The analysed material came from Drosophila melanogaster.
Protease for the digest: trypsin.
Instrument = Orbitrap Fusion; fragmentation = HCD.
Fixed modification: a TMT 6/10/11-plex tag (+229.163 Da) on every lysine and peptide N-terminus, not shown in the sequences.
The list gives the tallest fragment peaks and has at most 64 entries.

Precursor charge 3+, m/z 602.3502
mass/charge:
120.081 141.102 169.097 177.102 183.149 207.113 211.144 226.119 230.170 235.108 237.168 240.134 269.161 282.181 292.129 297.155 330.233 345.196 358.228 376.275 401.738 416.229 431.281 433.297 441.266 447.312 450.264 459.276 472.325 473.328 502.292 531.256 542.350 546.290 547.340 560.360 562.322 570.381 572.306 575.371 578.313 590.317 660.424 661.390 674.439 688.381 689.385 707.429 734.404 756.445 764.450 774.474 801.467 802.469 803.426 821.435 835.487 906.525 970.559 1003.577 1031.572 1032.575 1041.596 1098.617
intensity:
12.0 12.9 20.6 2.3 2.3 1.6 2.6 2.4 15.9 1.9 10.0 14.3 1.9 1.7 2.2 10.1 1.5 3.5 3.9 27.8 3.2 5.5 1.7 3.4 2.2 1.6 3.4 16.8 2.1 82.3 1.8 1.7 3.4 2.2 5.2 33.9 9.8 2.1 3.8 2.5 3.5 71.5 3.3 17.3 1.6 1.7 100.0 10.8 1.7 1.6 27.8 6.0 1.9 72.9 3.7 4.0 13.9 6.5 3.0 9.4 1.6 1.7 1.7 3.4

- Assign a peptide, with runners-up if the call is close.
  GATMVLPAAGFSPK, probability 99%

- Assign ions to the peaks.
  120.081 [Imm-F] | 141.102 [int. PA-CO] | 169.097 [int. PA] | 183.149 [int. LP-CO] | 207.113 [int. FS-CO] | 211.144 [int. LP] | 230.170 [whole tag] | 235.108 [int. FS] | 237.168 [y(2) 2+] | 240.134 [int. PAA] | 282.181 [int. LPA] | 292.129 [int. GFS] | 297.155 [int. PAAG] | 330.233 [a(2)] | 358.228 [b(2)] | 376.275 [y(1)] | 431.281 [a(3)] | 441.266 [b(3)-H2O] | 459.276 [b(3)] | 473.328 [y(2)] | 502.292 [y(8) 2+] | 531.256 [int. PAAGFS] | 542.350 [y(3)-H2O] | 560.360 [y(3)] | 562.322 [a(4)] | 572.306 [b(4)-H2O] | 590.317 [b(4)] | 661.390 [a(5)] | 689.385 [b(5)] | 707.429 [y(4)] | 764.450 [y(5)] | 774.474 [a(6)] | 802.469 [b(6)] | 835.487 [y(6)] | 906.525 [y(7)] | 970.559 [b(8)] | 1003.577 [y(8)] | 1041.596 [b(9)] | 1098.617 [b(10)]

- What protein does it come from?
  Medium-chain acyl-CoA ligase ACSF2, mitochondrial (Acsf2, Q9VMR6), residues 296 to 309.

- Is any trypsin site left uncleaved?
  Missed sites: 0.